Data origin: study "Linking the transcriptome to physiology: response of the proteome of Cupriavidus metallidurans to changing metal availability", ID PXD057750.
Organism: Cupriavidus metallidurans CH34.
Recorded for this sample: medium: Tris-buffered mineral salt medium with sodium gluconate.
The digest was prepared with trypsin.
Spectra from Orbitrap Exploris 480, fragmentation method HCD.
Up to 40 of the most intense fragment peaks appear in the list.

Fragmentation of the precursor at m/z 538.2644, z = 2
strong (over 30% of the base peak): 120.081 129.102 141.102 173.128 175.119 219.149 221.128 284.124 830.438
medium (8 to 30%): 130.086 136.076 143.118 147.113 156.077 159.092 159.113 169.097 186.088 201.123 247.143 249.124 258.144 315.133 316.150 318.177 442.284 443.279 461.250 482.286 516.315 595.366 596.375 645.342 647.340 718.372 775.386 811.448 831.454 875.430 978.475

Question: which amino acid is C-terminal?
Residue: lysine (K).

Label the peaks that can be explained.
147.113: y_1 +K | 461.250: y_3 +WQ | 978.475: y_8 | 169.097: b_2 +PA | 284.124: b_3 +D | 129.102: y_1-H2O | 130.086: y_1-NH3 | 258.144: y_2-NH3 | 775.386: y_6-NH3 | 141.102: a_2 | 316.150: internal DLS | 159.092: immonium W

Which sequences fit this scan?
PADLSMWQK
Confidence in the match: high, 99%
Close rivals: none

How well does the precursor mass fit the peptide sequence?
The error is -2.4 ppm relative to the theoretical m/z of 538.2657.

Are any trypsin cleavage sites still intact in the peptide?
There are none.

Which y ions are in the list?
y1, y3 and y8.